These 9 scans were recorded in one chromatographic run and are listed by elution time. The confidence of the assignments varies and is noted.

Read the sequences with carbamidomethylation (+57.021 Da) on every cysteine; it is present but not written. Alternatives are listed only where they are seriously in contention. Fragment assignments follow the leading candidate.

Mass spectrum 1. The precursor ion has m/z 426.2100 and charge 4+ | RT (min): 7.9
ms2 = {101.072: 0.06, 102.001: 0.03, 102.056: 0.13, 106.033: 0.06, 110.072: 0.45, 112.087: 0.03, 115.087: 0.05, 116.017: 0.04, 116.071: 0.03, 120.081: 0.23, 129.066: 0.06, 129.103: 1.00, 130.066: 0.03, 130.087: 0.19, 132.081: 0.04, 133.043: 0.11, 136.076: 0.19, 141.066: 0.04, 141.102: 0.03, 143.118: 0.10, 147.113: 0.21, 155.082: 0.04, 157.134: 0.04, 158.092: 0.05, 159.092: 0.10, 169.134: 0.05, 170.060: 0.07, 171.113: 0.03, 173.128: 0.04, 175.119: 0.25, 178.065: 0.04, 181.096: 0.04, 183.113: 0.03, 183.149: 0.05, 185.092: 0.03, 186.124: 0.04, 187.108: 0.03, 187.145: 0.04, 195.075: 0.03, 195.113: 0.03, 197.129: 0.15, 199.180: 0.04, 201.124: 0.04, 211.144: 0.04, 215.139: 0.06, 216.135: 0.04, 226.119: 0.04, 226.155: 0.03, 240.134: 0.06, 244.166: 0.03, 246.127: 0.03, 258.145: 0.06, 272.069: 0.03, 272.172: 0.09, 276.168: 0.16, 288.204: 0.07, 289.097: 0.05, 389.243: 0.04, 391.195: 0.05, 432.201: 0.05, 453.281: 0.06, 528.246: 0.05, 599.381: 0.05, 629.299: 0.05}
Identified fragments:
ion	m/z
y1	175.119
y2	276.168
y3	391.195
y5	629.299
b2	289.097
y1-NH3	158.092
b2-NH3	272.069
a1	133.043
immonium Q	101.072
immonium E	102.056
immonium H	110.072
immonium R-NH3	112.087
Rank 1: CQLISKEDVTHDTR, probability 90%

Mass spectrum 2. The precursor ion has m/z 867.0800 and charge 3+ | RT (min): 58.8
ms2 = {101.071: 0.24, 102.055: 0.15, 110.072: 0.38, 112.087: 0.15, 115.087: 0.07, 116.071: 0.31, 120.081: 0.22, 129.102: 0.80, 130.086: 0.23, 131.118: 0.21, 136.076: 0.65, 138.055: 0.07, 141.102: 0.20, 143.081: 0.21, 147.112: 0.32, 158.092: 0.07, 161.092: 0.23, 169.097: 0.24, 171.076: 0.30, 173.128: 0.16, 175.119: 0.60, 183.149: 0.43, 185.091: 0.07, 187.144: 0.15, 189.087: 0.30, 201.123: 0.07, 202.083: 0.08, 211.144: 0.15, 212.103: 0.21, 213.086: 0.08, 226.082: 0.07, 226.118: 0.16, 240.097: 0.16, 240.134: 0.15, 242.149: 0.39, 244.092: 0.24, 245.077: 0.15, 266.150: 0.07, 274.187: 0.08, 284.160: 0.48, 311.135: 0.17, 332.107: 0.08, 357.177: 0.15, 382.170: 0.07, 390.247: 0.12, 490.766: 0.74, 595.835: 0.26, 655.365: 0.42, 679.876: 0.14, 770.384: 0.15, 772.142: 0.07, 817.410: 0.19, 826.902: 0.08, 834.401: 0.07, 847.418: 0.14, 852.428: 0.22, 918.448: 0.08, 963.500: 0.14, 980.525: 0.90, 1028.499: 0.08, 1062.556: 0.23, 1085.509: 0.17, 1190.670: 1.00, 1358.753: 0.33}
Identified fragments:
ion	m/z
y1	147.112
y3	390.247
y5	655.365
y6	770.384
y8	980.525
y8²⁺	490.766
y10	1190.670
y10²⁺	595.835
y12	1358.753
y12²⁺	679.876
y19²⁺	1085.509
b2	189.087
y1-H2O	129.102
y1-NH3	130.086
y8-NH3	963.500
y16-NH3²⁺	918.448
b2-H2O	171.076
b3-H2O	284.160
a2	161.092
PA-CO internal	141.102
PA internal	169.097
PL-CO internal	183.149
N(deam)P-CO internal	185.091
PL internal	211.144
N(deam)P internal	213.086
LQ internal	242.149
QD internal	244.092
DE internal	245.077
PAP internal	266.150
SDE internal	332.107
LQD internal	357.177
immonium Q	101.071
immonium E	102.055
immonium H	110.072
immonium R-NH3	112.087
immonium Y	136.076
Rank 1: STLQDSDEYSN(deam)PAPLPLDQHSRK, probability 85%

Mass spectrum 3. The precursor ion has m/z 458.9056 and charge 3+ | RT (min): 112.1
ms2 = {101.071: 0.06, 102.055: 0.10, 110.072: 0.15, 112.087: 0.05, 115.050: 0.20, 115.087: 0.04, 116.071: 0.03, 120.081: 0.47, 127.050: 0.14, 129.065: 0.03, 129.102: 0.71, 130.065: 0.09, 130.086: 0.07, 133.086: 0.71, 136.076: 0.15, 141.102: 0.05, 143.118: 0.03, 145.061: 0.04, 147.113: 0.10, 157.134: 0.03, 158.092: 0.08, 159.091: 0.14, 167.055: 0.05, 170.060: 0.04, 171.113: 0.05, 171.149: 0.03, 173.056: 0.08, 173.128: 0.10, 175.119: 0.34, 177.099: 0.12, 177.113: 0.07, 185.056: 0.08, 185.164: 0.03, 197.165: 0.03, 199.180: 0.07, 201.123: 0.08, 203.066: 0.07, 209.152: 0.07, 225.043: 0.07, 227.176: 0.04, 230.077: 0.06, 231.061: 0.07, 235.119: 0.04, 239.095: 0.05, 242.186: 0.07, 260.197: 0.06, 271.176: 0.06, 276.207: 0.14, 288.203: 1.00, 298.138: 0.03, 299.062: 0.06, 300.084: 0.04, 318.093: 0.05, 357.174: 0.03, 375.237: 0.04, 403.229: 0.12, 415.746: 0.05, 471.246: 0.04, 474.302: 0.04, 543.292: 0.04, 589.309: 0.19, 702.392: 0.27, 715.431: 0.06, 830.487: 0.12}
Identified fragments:
ion	m/z
y1	175.119
y2	288.203
y3	403.229
y4	589.309
y5	702.392
y6	830.487
y6²⁺	415.746
b2	115.050
b3	230.077
y1-NH3	158.092
y2-NH3	271.176
DDS-H2O internal	300.084
DDS internal	318.093
KLWD internal	543.292
immonium R-NH3	112.087
immonium W	159.091
Rank 1: GGDDSLKLWDIR, probability 99%

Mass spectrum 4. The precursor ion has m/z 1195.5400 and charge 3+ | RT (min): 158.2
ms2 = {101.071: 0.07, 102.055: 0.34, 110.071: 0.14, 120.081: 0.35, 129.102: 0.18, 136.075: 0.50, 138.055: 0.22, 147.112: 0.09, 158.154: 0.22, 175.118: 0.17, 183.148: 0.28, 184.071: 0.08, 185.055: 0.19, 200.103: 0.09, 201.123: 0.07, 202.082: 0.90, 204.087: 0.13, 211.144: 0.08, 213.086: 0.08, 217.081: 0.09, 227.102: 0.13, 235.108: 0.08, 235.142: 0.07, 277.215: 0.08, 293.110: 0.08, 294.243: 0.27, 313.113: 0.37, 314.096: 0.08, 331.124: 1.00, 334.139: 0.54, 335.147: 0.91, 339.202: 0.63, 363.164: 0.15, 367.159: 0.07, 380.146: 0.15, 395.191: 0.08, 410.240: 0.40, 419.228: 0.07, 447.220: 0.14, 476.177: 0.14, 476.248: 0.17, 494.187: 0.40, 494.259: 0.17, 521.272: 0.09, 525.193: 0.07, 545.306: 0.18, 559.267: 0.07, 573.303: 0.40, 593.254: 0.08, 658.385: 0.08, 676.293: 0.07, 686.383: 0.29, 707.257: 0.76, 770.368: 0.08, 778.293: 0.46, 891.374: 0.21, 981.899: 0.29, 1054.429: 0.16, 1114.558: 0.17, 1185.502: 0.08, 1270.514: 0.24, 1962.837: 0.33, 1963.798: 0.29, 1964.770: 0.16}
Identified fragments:
ion	m/z
y1	175.118
y2	335.147
y5	707.257
y6	778.293
y7	891.374
y8	1054.429
y10	1270.514
y17²⁺	981.899
b2	202.082
b3	331.124
b4	494.187
b5	593.254
y3-NH3²⁺	217.081
b2-H2O	184.071
b2-NH3	185.055
b3-H2O	313.113
b3-NH3	314.096
b4-H2O	476.177
b6-H2O	676.293
PI-CO internal	183.148
QA internal	200.103
VT internal	201.123
PI internal	211.144
EP internal	227.102
AY internal	235.108
EY internal	293.110
PIQ internal	339.202
QAY internal	363.164
SEY internal	380.146
PIQA internal	410.240
IQAY internal	476.248
PIQAY internal	573.303
PIQAYI internal	686.383
immonium Q	101.071
immonium E	102.055
immonium H	110.071
immonium Y	136.075
Rank 1: NSEYVTEPIQAYIIPSGDAHQSEYIAPCDCR via the M+1 peak, probability 75%; NSEYVTEPIQ(deam)AYIIPSGDAHQSEYIAPCDCR, probability 10%

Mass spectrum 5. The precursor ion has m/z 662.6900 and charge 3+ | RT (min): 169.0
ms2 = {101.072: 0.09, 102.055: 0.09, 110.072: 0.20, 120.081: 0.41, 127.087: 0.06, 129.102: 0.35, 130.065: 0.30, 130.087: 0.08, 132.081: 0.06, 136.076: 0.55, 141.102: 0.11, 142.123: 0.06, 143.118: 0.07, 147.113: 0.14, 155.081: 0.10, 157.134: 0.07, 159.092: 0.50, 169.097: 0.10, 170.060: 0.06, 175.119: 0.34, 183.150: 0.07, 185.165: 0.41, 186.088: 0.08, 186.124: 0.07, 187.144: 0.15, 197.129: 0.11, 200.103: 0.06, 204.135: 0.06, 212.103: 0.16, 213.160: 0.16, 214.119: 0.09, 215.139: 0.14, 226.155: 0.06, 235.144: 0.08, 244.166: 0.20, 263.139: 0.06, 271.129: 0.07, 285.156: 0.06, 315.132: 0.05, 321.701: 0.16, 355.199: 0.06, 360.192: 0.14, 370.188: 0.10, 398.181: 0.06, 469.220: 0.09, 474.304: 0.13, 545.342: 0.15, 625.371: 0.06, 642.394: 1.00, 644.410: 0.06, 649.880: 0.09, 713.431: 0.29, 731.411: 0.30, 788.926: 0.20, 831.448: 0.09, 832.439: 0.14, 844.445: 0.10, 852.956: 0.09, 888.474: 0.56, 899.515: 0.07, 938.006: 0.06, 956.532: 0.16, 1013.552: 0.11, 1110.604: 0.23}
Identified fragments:
ion	m/z
y1	175.119
y4	474.304
y5	545.342
y6	642.394
y6²⁺	321.701
y7	713.431
y8	899.515
y9	956.532
y10	1013.552
y11	1110.604
b2	215.139
y6-NH3	625.371
b2-H2O	197.129
b3-H2O	360.192
a2	187.144
PG-CO internal	127.087
AP-CO internal	141.102
PG internal	155.081
AP internal	169.097
VL-CO internal	185.165
AN internal	186.088
NV-CO internal	186.124
NP internal	212.103
VL internal	213.160
NV internal	214.119
YV-CO internal	235.144
YV internal	263.139
VAN internal	285.156
PASV internal	355.199
PGGW internal	398.181
PGGWA internal	469.220
immonium Y	136.076
immonium W	159.092
Rank 1: ITYVANVNPGGWAPASVLR via the M+1 peak, probability 50%; ITYVAN(deam)VNPGGWAPASVLR, probability 25%; ITYVANVN(deam)PGGWAPASVLR, probability 15%

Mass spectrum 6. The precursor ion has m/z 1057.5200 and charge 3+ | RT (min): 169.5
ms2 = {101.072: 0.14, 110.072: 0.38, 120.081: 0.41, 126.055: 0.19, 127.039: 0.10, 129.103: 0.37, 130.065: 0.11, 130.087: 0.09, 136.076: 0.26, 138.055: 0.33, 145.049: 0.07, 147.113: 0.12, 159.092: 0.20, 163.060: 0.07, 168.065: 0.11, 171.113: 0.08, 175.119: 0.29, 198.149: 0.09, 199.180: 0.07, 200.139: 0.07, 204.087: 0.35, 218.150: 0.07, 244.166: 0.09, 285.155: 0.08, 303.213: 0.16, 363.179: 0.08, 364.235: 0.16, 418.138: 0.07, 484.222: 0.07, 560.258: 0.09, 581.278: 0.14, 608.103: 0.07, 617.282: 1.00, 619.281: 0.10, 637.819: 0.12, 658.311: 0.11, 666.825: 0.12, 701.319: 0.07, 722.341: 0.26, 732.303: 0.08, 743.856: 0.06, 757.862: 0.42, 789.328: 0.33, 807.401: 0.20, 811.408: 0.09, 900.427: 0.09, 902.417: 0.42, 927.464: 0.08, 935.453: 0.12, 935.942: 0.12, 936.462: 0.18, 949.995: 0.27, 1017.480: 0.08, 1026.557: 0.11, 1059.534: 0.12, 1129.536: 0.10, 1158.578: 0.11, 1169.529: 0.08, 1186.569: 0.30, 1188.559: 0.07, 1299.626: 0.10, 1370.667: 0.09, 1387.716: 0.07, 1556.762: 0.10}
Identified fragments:
ion	m/z
y1	175.119
y4	560.258
y5	617.282
y6	732.303
y7	789.328
y8	902.417
y10	1129.536
y12	1299.626
y13	1370.667
y14	1556.762
b3	364.235
b8	927.464
b9	1026.557
b10	1186.569
b11²⁺	658.311
b12²⁺	722.341
b13²⁺	757.862
b14²⁺	807.401
b15²⁺	900.427
b16²⁺	935.942
b10-NH3	1169.529
a2	199.180
a10	1158.578
AV internal	171.113
LGN internal	285.155
PHQ internal	363.179
CEQ internal	418.138
immonium Q	101.072
immonium H	110.072
immonium W	159.092
Rank 1: LLHSPHQNVCEQAVWALGNIIGDGPQCR via the M+1 peak, probability 90%

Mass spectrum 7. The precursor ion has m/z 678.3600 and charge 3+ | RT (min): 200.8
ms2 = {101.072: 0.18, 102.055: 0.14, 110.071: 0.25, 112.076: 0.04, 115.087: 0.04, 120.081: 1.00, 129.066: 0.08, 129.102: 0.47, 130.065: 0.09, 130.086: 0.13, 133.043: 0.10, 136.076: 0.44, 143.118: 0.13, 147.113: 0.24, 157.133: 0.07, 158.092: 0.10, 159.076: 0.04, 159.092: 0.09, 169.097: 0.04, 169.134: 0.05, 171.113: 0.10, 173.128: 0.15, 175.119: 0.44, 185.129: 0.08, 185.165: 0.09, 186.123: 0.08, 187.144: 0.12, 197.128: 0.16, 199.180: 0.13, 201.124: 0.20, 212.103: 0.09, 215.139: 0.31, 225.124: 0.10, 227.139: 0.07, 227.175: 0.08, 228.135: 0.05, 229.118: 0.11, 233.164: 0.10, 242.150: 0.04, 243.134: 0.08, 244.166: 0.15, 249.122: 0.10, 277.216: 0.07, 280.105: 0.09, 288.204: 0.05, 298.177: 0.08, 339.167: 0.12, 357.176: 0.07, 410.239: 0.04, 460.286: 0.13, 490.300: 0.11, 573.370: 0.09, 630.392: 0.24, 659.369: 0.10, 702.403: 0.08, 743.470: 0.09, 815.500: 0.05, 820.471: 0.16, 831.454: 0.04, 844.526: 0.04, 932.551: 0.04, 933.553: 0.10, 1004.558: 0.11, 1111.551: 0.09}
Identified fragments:
ion	m/z
y1	175.119
y2	288.204
y4	460.286
y5	573.370
y6	630.392
y7	743.470
y8	844.526
y9	1004.558
b2	243.134
b3	357.176
y1-NH3	158.092
b2-H2O	225.124
b3-H2O	339.167
a1	102.055
a2	215.139
immonium C(cam)	133.043
Rank 1: ELNVITETQ(deam)CTLGLTALR, probability 55%; ELNVITETQCTLGLTALR via the M+1 peak, probability 45%

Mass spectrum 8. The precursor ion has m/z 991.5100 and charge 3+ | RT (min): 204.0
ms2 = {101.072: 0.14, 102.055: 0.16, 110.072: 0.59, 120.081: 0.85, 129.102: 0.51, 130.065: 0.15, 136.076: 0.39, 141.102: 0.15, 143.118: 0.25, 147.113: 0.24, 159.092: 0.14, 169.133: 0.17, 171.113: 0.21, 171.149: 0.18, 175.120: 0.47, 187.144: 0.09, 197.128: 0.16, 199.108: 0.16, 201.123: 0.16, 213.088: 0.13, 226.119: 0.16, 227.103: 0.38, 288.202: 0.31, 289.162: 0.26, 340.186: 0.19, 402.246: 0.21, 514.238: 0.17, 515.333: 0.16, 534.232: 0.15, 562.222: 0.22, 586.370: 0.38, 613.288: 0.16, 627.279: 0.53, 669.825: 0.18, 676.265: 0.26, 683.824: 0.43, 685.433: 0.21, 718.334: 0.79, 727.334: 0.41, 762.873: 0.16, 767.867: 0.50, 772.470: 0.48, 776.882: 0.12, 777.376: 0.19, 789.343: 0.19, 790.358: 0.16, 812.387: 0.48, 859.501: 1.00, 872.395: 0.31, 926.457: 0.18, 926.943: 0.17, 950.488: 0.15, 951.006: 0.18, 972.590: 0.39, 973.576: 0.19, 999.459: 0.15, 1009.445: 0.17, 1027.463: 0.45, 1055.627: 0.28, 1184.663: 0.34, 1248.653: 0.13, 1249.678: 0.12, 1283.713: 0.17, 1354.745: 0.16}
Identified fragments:
ion	m/z
y1	175.120
y2	289.162
y3	402.246
y4	515.333
y5	586.370
y6	685.433
y7	772.470
y8	859.501
y9	972.590
b5-NH3	562.222
b6-H2O	676.265
b7-H2O	789.343
b9-H2O	1027.463
b9-H2O²⁺	514.238
b11-H2O²⁺	627.279
b12-H2O²⁺	683.824
b13-H2O²⁺	727.334
b14-H2O²⁺	776.882
b14-NH3²⁺	777.376
b15-H2O²⁺	812.387
b17-H2O²⁺	926.457
b17-NH3²⁺	926.943
a1	101.072
VA-CO internal	143.118
VA internal	171.113
PE-CO internal	199.108
LS internal	201.123
PE internal	227.103
PEL internal	340.186
immonium E	102.055
immonium H	110.072
Rank 1: QSPEHN(deam)LTHPELSVAVEMLSSVALINR, probability 60%; Q(deam)SPEHNLTHPELSVAVEMLSSVALINR, probability 15%; QSPEHNLTHPELSVAVEMLSSVALINR via the M+1 peak, probability 10%

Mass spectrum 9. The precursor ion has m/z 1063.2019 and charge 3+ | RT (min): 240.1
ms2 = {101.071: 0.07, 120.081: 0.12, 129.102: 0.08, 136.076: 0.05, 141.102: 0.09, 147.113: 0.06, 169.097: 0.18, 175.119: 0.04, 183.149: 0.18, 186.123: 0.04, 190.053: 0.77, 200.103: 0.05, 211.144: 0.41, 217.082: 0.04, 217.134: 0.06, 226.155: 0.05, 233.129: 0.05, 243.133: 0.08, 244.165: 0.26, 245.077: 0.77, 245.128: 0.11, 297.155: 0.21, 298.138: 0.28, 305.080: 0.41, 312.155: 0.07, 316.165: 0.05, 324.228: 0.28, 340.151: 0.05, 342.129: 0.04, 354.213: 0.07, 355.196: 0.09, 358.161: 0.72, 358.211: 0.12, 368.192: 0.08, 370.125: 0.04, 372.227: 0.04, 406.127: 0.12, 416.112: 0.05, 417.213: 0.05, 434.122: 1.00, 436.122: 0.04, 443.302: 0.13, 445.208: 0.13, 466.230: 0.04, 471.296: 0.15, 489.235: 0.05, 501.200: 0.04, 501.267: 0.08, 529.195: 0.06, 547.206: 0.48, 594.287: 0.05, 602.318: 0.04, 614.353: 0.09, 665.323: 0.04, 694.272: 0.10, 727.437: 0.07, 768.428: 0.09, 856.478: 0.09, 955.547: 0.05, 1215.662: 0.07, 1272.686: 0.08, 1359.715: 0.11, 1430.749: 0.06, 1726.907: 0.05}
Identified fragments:
ion	m/z
y1	147.113
y2	244.165
y3	372.227
y4	501.267
y5	614.353
y6	727.437
y7	856.478
y8	955.547
y10	1215.662
y11	1272.686
y12	1359.715
y13	1430.749
y16	1726.907
b1	190.053
b2	305.080
b3	434.122
b4	547.206
b5	694.272
y1-H2O	129.102
y2-H2O	226.155
y3-H2O	354.213
y3-NH3	355.196
b3-CH4SO	370.125
b3-H2O	416.112
b4-H2O	529.195
a3	406.127
PA-CO internal	141.102
PA internal	169.097
PL-CO internal	183.149
AQ internal	200.103
PL internal	211.144
DE-CO internal	217.082
FP-CO internal	217.134
EL internal	243.133
DE internal	245.077
FP internal	245.128
PAQ internal	297.155
PAE internal	298.138
FPA internal	316.165
PLI internal	324.228
DEL-H2O internal	340.151
DEL internal	358.161
LFP internal	358.211
PAQA internal	368.192
GPYV internal	417.213
FPAE internal	445.208
PAEPA internal	466.230
LFPL internal	471.296
PYVE internal	489.235
PAEPAQ internal	594.287
PYVEI internal	602.318
immonium Q	101.071
immonium F	120.081
immonium Y	136.076
Rank 1: (ac)-M(ox)DELFPLIFPAEPAQASGPYVEIIEQPK, probability 99%

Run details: The biological material was derived from Homo sapiens. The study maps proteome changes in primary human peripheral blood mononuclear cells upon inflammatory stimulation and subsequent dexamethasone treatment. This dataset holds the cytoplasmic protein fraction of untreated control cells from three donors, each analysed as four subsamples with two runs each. Recorded for this sample: material: peripheral blood mononuclear cells; treatment: untreated control; extract: cytoplasmic proteins; method: LC-MS/MS, Q Exactive. Digestion was done with trypsin. Fragmentation: HCD.